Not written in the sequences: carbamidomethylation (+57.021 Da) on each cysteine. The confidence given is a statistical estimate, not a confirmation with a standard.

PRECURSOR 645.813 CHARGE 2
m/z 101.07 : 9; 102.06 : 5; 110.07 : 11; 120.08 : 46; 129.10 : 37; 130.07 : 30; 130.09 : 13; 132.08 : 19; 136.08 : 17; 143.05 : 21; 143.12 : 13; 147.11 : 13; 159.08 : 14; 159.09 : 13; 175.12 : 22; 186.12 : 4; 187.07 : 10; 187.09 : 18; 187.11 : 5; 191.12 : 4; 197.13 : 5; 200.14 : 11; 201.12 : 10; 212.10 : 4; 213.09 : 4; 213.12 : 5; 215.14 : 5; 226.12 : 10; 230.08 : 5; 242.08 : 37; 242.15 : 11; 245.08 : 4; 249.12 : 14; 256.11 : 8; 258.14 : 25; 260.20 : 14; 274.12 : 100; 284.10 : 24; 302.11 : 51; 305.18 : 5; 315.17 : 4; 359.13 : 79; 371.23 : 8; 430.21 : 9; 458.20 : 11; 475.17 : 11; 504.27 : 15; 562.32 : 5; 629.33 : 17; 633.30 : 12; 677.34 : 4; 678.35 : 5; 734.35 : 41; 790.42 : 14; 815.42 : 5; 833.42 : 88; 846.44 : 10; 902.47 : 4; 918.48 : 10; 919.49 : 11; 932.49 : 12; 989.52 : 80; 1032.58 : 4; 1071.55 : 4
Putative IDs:
- DWGVVTEDELK (99%)
Chemical formula: C57H87N13O21
Theoretical neutral mass: 1289.6139 Da
Backbone bonds with an ion: 8 of 10
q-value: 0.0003
Protein: Pyruvate dehydrogenase E1 component subunit alpha (BJF96_g4570, A0A2J8CZL4)
Protein positions: 343-353
Protein's organism: Verticillium dahliae
Observed mass: 1289.611 Da
Peptide ends: one end was not made by the enzyme
Order not fixed by the main ion series: D1-W2, D8-E9
Peak assignments:
immonium E: 102.06
y1-H2O: 129.10
y1-NH3: 130.09
y1: 147.11
immonium W: 159.09
int VT: 201.12
int ED: 245.08
y2: 260.20
a2: 274.12
b2-H2O: 284.10
b2: 302.11
b3: 359.13
y3-H2O: 371.23
a4: 430.21
b4: 458.20
int TEDE: 475.17
y4: 504.27
y5: 633.30
y6: 734.35
y7: 833.42
y8: 932.49
y9: 989.52

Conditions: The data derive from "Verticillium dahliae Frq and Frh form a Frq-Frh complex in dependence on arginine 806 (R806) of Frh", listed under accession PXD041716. Sample organism: Verticillium dahliae JR2. Sample conditions: strain: JR2; material: mycelium; medium: simulated xylem medium; time: 2 days; extract: GFP pull-down eluate. The protein sample was treated with trypsin for digestion. The instrument used was Q Exactive HF. Multiply charged fragments may be listed at their singly charged m/z, since the data were charge-deconvoluted.